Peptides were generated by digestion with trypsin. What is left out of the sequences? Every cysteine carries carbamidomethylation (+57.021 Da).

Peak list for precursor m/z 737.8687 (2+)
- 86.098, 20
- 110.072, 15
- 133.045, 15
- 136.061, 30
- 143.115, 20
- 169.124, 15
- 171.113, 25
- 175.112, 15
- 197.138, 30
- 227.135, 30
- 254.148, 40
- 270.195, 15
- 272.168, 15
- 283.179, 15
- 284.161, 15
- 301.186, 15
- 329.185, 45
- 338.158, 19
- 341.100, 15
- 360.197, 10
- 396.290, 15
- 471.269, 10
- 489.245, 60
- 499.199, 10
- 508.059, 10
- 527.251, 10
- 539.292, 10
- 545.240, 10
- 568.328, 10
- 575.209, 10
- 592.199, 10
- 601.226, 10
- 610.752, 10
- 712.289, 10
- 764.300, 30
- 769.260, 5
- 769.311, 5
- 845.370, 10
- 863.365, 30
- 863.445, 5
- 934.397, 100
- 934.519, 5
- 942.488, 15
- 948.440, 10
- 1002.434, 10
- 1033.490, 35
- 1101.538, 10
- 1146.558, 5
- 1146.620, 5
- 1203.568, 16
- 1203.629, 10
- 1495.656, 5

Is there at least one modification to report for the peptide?
No.

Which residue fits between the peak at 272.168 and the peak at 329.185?
It works out to 57.017, which fits glycine (G) (residue mass 57.021).

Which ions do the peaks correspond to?
y8 at 934.40; y4 at 489.25; b4 at 329.19; b3-18 at 254.15; y9 at 1033.49; y6 at 764.30; y7 at 863.37; int(GL) at 171.11; immonium L/I at 86.10; int(GL-28) at 143.12; y11 at 1203.57; immonium C(cam) at 133.05; b3 at 272.17; a4 at 301.19; y3 at 360.20; y7-18 at 845.37; y10 at 1146.56

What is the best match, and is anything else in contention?
TGLGLVAVCDEANR, 0.99